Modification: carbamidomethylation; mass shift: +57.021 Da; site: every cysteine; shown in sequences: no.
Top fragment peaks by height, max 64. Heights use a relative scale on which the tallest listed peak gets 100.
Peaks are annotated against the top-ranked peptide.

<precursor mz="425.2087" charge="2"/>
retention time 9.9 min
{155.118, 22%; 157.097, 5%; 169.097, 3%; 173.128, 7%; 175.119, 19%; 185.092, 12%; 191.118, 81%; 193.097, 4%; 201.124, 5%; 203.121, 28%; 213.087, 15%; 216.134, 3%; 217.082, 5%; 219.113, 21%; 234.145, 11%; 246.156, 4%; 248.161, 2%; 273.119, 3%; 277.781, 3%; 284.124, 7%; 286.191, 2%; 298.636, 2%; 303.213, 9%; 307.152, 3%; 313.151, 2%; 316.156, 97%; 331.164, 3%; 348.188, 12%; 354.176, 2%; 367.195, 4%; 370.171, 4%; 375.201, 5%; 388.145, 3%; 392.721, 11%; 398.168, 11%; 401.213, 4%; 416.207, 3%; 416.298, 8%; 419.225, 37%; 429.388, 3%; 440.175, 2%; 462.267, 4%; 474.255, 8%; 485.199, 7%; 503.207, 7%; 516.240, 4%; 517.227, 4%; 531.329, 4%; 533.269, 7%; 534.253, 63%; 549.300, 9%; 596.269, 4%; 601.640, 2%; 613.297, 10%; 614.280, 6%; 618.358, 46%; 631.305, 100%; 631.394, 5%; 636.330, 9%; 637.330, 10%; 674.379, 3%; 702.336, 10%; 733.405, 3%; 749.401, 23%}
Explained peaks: 234.145: y2, 348.188: y3, 419.225: y4, 534.253: y5, 631.305: y6, 316.156: y6^2+, 702.336: y7, 219.113: b2, 216.134: y2-H2O, 331.164: y3-NH3, 401.213: y4-H2O, 516.240: y5-H2O, 517.227: y5-NH3, 613.297: y6-H2O, 614.280: y6-NH3, 307.152: y6-H2O^2+, 191.118: a2, 416.207: prec-H2O^2+, 169.097: internal AP, 185.092: internal PD-CO, 213.087: internal PD, 273.119: internal ANS, 284.124: internal APD, 388.145: internal DANS, 398.168: internal PDAN, 485.199: internal PDANS
Interpretation: FAPDANSK (firm)
PTMs: none; Elemental formula: C37H56N10O13; Share of listed intensity explained: 64%; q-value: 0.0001; Precursor neutral mass: 848.403 Da; Residues whose order the peaks leave open: S7-K8

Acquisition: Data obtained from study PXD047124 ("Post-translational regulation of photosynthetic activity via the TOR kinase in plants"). Sample origin: Nicotiana benthamiana. Sample details: material: leaf; treatment: biotin labelling; extract: streptavidin enrichment of biotinylated proteins. The protease here was trypsin. Setup: Q Exactive, HCD.